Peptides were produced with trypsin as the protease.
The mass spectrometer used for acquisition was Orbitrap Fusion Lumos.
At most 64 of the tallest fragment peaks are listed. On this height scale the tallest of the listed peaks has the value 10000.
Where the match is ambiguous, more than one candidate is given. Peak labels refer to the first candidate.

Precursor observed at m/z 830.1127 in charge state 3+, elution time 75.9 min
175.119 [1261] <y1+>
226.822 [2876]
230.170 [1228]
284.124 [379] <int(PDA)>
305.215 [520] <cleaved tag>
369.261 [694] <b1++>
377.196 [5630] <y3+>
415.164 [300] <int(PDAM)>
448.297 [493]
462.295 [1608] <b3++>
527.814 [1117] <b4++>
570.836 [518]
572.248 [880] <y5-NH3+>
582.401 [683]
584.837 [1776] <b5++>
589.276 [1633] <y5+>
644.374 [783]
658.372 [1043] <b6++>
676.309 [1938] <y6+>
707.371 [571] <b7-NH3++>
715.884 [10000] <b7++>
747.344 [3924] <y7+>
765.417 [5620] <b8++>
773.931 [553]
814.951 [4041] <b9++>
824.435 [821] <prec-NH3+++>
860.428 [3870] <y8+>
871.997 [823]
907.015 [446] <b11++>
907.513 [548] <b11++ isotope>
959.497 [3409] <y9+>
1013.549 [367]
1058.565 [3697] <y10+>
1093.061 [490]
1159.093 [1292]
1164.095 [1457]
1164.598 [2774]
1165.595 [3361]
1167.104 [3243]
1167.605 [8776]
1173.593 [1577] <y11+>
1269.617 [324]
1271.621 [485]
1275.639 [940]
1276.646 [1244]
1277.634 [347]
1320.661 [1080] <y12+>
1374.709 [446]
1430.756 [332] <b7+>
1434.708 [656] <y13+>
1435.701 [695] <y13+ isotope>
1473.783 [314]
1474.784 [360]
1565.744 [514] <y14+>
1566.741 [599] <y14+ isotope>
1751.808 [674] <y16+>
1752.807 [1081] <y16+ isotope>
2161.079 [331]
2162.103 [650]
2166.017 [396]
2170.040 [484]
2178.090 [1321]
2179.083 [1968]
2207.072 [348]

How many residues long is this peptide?
The peptide is 17 residues long.

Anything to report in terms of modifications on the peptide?
Yes, the following: a TMTpro tag on the N-terminus and a TMTpro tag on K1.

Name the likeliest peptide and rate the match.
(tmtpro)-K(tmtpro)GEMNFDVVIASPDAMR [almost certain, 99%]

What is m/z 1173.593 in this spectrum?
That's y11+ at m/z 1173.593, in other words the last 11 residues (DVVIASPDAMR), charge 1+.